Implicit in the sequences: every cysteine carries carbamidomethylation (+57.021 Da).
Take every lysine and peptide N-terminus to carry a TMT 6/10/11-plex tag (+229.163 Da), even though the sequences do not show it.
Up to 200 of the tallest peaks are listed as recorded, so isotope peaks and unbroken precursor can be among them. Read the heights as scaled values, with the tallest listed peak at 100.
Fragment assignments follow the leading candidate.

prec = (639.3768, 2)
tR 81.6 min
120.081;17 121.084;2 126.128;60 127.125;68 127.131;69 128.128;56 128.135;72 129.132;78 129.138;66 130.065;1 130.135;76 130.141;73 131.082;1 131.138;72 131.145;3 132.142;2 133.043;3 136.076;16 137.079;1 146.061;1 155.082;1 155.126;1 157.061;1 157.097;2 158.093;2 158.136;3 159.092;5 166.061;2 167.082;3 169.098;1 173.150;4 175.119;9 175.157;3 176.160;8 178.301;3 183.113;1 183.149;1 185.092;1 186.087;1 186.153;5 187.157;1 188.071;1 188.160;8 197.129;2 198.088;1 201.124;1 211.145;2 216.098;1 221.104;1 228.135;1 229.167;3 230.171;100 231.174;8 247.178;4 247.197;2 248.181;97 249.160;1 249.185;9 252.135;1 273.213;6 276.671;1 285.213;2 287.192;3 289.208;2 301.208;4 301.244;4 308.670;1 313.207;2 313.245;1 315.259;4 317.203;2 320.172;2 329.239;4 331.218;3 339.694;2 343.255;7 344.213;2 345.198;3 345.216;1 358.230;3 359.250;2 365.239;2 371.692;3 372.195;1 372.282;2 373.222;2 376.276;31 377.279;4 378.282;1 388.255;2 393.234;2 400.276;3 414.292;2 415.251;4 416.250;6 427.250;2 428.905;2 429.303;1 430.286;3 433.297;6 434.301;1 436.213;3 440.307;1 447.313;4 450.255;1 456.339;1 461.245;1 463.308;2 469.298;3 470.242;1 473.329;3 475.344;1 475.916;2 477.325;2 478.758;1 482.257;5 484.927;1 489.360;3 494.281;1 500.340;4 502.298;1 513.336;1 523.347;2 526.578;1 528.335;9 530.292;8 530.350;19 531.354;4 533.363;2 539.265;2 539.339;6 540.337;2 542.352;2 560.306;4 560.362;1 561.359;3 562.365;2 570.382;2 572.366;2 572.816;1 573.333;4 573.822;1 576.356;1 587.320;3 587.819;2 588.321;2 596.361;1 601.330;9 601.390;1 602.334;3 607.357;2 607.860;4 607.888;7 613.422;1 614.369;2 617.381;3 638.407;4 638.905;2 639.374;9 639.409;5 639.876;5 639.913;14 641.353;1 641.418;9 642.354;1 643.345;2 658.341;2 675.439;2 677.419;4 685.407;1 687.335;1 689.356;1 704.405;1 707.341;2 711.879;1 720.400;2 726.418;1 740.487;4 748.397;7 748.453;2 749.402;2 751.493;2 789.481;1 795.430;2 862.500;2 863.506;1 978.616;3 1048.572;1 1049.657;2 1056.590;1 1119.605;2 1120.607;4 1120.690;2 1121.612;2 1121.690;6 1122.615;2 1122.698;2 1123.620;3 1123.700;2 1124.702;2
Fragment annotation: 120.081 = Imm-F, 121.084 = Imm-F+i, 126.128 = reporter, 127.125 = reporter, 127.131 = reporter, 128.128 = reporter, 128.135 = reporter, 129.132 = reporter, 129.138 = reporter, 130.135 = reporter, 130.141 = reporter, 131.138 = reporter, 131.145 = reporter, 132.142 = reporter+i, 159.092 = Imm-W, 230.171 = intact tag, 231.174 = intact tag+i, 359.250 = y1-NH3, 376.276 = y1, 377.279 = y1+i, 378.282 = y1+2i, 388.255 = a1, 416.250 = b1, 433.297 = y2, 434.301 = y2+i, 502.298 = a2, 530.292 = b2, 530.350 = y3, 531.354 = y3+i, 573.333 = a3, 601.330 = b3, 602.334 = b3+i, 639.374 = prec^2, 639.876 = prec^2+i, 677.419 = y4, 720.400 = a4, 748.397 = b4, 748.453 = y5, 749.402 = b4+i, 862.500 = y6, 863.506 = y6+i
Best candidate: WNAFPGK, 99%
PTMs: only the fixed ones; Precursor error: +4.4 ppm; Explained intensity: 66%; Cleavages seen: 6 of 6; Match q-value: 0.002; Measured neutral mass: 1276.739 Da

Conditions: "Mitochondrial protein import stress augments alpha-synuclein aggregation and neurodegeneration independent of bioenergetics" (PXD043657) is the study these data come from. The sample under study is from Mus musculus. Recorded for this sample: material: spinal cord, Triton X-100 insoluble fraction; extract: 0.5% Triton X-100 insoluble fraction. The enzyme used for digestion was trypsin. Spectra were acquired on Orbitrap Fusion Lumos.